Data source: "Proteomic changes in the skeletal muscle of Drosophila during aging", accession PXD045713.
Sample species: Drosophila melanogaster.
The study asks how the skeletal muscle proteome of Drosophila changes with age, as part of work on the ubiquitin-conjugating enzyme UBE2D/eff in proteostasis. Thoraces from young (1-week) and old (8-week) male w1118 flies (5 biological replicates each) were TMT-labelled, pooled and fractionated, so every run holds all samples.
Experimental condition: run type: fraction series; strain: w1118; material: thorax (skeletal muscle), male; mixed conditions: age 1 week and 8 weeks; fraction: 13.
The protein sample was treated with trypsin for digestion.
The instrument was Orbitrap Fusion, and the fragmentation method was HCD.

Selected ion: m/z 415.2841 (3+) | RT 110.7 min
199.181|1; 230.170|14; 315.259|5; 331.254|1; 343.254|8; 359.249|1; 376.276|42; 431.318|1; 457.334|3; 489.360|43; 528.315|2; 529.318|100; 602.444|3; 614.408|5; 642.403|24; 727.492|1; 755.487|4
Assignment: [TMT6plex]-IADILLK[TMT6plex], probability 0.80 / [TMT6plex]-IADLLLK[TMT6plex], probability 0.10 / [TMT6plex]-IADIIIK[TMT6plex], probability 0.10
Mass alone cannot separate the I and L versions.
Fragment annotation (best match):
tag ion 230.170
a1 315.259
b1 343.254
y1-NH3 359.249
y1 376.276
y2 489.360
b3 529.318
y3 602.444
a4 614.408
b4 642.403
a5 727.492
b5 755.487